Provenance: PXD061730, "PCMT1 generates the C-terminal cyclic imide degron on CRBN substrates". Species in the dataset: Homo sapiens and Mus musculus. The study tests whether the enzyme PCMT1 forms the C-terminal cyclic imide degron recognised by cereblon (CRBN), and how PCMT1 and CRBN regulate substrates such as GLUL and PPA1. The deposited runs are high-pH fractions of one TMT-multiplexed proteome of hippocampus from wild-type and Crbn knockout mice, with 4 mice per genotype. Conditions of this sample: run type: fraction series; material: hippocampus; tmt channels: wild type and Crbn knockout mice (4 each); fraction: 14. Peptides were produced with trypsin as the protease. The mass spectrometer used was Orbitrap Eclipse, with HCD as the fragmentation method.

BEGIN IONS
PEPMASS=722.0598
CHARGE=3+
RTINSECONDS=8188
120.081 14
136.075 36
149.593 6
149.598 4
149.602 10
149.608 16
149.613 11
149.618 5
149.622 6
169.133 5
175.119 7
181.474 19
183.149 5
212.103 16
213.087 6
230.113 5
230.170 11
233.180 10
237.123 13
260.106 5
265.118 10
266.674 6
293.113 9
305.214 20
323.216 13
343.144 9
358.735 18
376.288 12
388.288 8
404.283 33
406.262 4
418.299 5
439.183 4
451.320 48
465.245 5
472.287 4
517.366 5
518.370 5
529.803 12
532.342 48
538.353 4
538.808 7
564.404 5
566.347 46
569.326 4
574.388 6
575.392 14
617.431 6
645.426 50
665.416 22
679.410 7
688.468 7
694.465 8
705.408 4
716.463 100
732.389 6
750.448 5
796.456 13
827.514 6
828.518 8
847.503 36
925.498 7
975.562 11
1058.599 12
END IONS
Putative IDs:
1) (tmtpro)-VQLAMQTYEMVDK(tmtpro) | near certain
Modified residues: a TMTpro tag on the N-terminus and a TMTpro tag on K13
Formula: C83[13C]14H160N18[15N]4O28S2
Monoisotopic mass: 2163.1565 Da
Bond coverage: 11 of 12
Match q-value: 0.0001
Observed mass: 2163.158 Da
Residues the ladder does not order: T7-Y8
Identified fragments: {"Y immonium": 136.08, "QT-H2O internal": 212.10, "QT internal": 230.11, "TY-CO internal": 237.12, "MQ internal": 260.11, "TY internal": 265.12, "YE internal": 293.11, "tag ion": 305.21, "a1": 376.29, "b1": 404.28, "y1": 451.32, "b2": 532.34, "y2": 566.35, "a3": 617.43, "b3": 645.43, "y3": 665.42, "a4": 688.47, "b4": 716.46, "y4": 796.46, "b5": 847.50, "y5": 925.50, "b6": 975.56, "b7-H2O": 1058.60}